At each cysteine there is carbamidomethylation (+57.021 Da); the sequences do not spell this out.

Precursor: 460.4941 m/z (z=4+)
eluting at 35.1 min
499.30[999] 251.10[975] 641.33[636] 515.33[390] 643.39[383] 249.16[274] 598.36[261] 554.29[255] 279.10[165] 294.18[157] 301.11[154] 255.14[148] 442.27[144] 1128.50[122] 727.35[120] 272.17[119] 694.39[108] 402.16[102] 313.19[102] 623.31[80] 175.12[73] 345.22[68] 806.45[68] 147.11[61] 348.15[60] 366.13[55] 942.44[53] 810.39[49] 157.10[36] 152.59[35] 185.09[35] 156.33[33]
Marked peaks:
- 175.12: y1 +R
- 272.17: y2 +P
- 442.27: y4 +GL
- 499.30: y5 +G
- 598.36: y6 +V
- 727.35: b7
- 942.44: b10 +TGG
- 1128.50: b12 +AD
- 255.14: y2-NH3
- 810.39: b8-H2O
- 301.11: internal GGAD
Possible identities: {"TFHQGGVTGGADIVGGLPR": "90%"}
PTMs: none
Precursor mass error: +2.1 ppm
Cleavages seen: 8 of 18

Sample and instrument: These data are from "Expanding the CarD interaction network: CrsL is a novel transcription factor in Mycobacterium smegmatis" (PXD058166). This one is from Mycolicibacterium smegmatis. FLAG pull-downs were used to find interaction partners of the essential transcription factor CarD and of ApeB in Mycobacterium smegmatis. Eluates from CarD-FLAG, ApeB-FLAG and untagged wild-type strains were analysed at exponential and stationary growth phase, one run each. Recorded for this sample: material: cells; genotype: CarD-FLAG; treatment: anhydrotetracycline induction; dose: 1 ng/mL anhydrotetracycline; time: exponential phase (6 h); medium: Middlebrook 7H9 with 0.2% glycerol and 0.05% Tween 80; extract: anti-FLAG immunoprecipitation eluate. Enzymatic digestion was performed using trypsin. Fragmentation was carried out by HCD, with Orbitrap Fusion Lumos as the instrument.